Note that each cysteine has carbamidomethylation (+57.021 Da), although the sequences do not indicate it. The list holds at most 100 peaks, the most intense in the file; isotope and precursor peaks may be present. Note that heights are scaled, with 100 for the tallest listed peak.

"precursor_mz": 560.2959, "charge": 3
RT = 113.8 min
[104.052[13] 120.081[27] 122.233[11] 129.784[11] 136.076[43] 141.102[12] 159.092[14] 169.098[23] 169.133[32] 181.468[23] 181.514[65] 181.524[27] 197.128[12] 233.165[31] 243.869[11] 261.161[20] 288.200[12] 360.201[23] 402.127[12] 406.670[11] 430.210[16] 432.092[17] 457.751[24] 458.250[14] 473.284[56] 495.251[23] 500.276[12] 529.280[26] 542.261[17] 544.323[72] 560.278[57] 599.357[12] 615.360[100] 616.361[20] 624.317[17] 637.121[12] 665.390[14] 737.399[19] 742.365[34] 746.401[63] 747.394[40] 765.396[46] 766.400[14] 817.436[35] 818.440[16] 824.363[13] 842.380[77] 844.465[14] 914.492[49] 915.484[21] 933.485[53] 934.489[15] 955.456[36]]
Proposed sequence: LGIGGFGYPAMAAINAR
Confidence in the match: probable
Close rivals: none close
PTMs: none | Elemental formula: C76H119N21O20S | Monoisotopic mass: 1677.8661 Da | Precursor error: -0.1 ppm | Intensity explained: 50% | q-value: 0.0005 | From protein: Protein disulfide-isomerase A6 (PDIA6, Q15084) | Residues: 349-365 | Species: Homo sapiens | Precursor neutral mass: 1677.866 Da | Specificity: one end was not made by the enzyme
Assignments:
| m/z | ion |
|---|---|
| 104.05 | immonium M |
| 120.08 | immonium F |
| 136.08 | immonium Y |
| 141.10 | int PA-CO |
| 169.10 | int PA |
| 360.20 | y3 |
| 457.75 | y9++ |
| 458.25 | y9++ isotope |
| 473.28 | y4 |
| 544.32 | y5 |
| 615.36 | y6 |
| 616.36 | y6 isotope |
| 737.40 | a8 |
| 746.40 | y7 |
| 765.40 | b8 |
| 766.40 | b8 isotope |
| 817.44 | y8 |
| 818.44 | y8 isotope |
| 914.49 | y9 |
| 933.49 | b10 |
| 934.49 | b10 isotope |

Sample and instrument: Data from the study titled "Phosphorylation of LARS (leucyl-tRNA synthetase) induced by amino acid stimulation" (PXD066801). Organism of origin: Homo sapiens. Sample conditions: strain: HEK293T; material: cells; genotype: overexpression of FLAG-tagged LARS; extract: anti-FLAG affinity purification, in-gel digest of LARS band. The peptides result from digestion with trypsin. The instrument in this experiment was Orbitrap Eclipse.